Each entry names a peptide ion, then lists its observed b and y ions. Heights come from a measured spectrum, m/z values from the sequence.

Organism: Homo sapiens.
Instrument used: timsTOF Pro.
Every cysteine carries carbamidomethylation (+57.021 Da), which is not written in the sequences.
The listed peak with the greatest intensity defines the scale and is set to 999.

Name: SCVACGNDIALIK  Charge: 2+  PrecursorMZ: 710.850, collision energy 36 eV
m/z: 248.07 Int.: 379 <b2>
m/z: 347.14 Int.: 379 <b3>
m/z: 373.28 Int.: 573 <y3>
m/z: 418.18 Int.: 241 <b4>
m/z: 444.32 Int.: 350 <y4>
m/z: 557.40 Int.: 455 <y5>
m/z: 672.43 Int.: 393 <y6>
m/z: 786.47 Int.: 421 <y7>
m/z: 843.49 Int.: 492 <y8>
m/z: 977.38 Int.: 265 <b9>
m/z: 1003.52 Int.: 488 <y9>
m/z: 1048.42 Int.: 383 <b10>
m/z: 1074.56 Int.: 999 <y10>
m/z: 1173.63 Int.: 407 <y11>

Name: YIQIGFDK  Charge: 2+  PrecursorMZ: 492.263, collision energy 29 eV
m/z: 262.14 Int.: 325 <y2>
m/z: 277.15 Int.: 643 <b2>
m/z: 409.21 Int.: 151 <y3>
m/z: 466.23 Int.: 999 <y4>
m/z: 579.31 Int.: 217 <y5>
m/z: 707.37 Int.: 585 <y6>
m/z: 820.46 Int.: 445 <y7>

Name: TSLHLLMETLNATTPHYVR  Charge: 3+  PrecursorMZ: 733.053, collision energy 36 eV
m/z: 219.13 Int.: 515 <y3^2>
m/z: 439.23 Int.: 215 <b4>
m/z: 513.77 Int.: 741 <b9^2>
m/z: 529.77 Int.: 643 <y9^2>
m/z: 552.31 Int.: 631 <b5>
m/z: 570.31 Int.: 600 <b10^2>
m/z: 574.31 Int.: 925 <y4>
m/z: 665.40 Int.: 656 <b6>
m/z: 671.36 Int.: 545 <y5>
m/z: 701.36 Int.: 172 <y12^2>
m/z: 772.41 Int.: 999 <y6>
m/z: 796.44 Int.: 282 <b7>
m/z: 823.42 Int.: 588 <y14^2>
m/z: 873.46 Int.: 417 <y7>
m/z: 925.48 Int.: 386 <b8>
m/z: 1058.54 Int.: 288 <y9>
m/z: 1139.61 Int.: 447 <b10>
m/z: 1253.66 Int.: 319 <b11>
m/z: 1272.67 Int.: 650 <y11>

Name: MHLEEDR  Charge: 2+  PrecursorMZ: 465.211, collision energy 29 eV
m/z: 269.11 Int.: 970 <b2>
m/z: 290.15 Int.: 339 <y2>
m/z: 382.19 Int.: 501 <b3>
m/z: 419.19 Int.: 371 <y3>
m/z: 548.23 Int.: 945 <y4>
m/z: 661.32 Int.: 999 <y5>
m/z: 755.30 Int.: 197 <b6>
m/z: 798.37 Int.: 742 <y6>

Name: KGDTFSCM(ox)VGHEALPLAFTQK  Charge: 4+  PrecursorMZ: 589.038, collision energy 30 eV
m/z: 301.15 Int.: 333 <b3>
m/z: 376.22 Int.: 458 <y3>
m/z: 402.73 Int.: 319 <y7^2>
m/z: 521.72 Int.: 531 <b9^2>
m/z: 523.29 Int.: 892 <y4>
m/z: 549.27 Int.: 191 <b5>
m/z: 594.32 Int.: 999 <y5>
m/z: 618.76 Int.: 347 <b11^2>
m/z: 636.30 Int.: 219 <b6>
m/z: 683.28 Int.: 548 <b12^2>
m/z: 707.41 Int.: 513 <y6>
m/z: 718.80 Int.: 687 <b13^2>
m/z: 775.34 Int.: 621 <b14^2>
m/z: 796.33 Int.: 170 <b7>
m/z: 804.46 Int.: 381 <y7>
m/z: 859.42 Int.: 409 <y15^2>
m/z: 880.41 Int.: 381 <b16^2>
m/z: 943.36 Int.: 267 <b8>
m/z: 1042.43 Int.: 201 <b9>
m/z: 1099.45 Int.: 170 <b10>
m/z: 1236.51 Int.: 461 <b11>